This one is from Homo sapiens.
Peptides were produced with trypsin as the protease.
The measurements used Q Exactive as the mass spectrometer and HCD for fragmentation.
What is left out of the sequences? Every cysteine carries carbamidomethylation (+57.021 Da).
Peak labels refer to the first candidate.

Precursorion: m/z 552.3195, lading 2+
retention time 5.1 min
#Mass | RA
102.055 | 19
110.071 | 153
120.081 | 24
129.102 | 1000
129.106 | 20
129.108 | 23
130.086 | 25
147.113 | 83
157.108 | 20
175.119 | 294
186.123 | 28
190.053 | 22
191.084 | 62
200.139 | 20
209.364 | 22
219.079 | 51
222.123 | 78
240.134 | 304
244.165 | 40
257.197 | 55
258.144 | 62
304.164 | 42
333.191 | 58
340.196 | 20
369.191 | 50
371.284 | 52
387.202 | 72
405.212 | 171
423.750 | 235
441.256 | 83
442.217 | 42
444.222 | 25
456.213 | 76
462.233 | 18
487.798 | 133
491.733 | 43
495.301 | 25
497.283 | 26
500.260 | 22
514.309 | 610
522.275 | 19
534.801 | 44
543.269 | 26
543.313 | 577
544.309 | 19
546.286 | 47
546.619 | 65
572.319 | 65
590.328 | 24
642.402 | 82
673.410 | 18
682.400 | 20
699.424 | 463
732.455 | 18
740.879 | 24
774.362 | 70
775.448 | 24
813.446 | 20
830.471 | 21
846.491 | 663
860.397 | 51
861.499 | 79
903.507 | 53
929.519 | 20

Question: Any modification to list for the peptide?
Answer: Negative.

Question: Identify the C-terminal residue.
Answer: It is arginine (R).

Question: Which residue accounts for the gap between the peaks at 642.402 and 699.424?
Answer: The gap amounts to 57.022; the matching residue is glycine (G) at residue mass 57.021.

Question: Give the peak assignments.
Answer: 175.119 (y1 +R) | 514.309 (y4 +PNK) | 642.402 (y5 +K) | 699.424 (y6 +G) | 846.491 (y7 +F) | 423.750 (y7^2) | 487.798 (y8^2 +K) | 258.144 (b2 +EK) | 405.212 (b3 +F) | 462.233 (b4 +G) | 590.328 (b5 +K) | 929.519 (b8 +PNK) | 157.108 (y1-18) | 497.283 (y4-17) | 682.400 (y6-17) | 240.134 (b2-18) | 387.202 (b3-18) | 444.222 (b4-18) | 572.319 (b5-18) | 102.055 (a1) | 543.313 (parent-18^2) | 186.123 (internal GK) | 333.191 (internal KFG) | 340.196 (internal KPN) | 120.081 (immonium F)

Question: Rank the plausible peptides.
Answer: EKFGKPNKR (0.99)

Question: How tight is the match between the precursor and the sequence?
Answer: Calculated m/z: 552.3196; error: -0.3 ppm.

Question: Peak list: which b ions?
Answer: b2, b3, b4, b5 and b8.

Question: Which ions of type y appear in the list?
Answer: y1, y4, y5, y6, y7 and y8.

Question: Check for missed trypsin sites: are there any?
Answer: missed=2; after K2 and K8.